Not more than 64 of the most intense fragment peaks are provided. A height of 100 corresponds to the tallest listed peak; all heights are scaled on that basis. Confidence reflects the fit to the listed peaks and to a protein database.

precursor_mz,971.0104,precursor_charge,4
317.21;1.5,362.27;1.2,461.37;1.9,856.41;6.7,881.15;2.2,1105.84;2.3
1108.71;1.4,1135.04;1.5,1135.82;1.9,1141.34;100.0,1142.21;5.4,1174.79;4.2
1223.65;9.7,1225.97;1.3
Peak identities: y24³⁺ 856.41, b3 +DVF 362.27
Suggested sequence: DVFVPAGNTGMEPGKTSFFQALGIPTKITRGTIEITS
Confidence: 0.60
Close rivals: n/a

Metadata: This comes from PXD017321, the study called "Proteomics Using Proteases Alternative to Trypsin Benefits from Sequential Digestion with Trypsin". Sample from Schizosaccharomyces pombe OY26. The sample: strain: oy26; material: whole cell lysate; extract: in-gel digest with AspN. enzyme=Asp-N. Which instrument and fragmentation? LTQ Orbitrap Elite and CID. The fragment scans are low resolution (about ±0.5 m/z).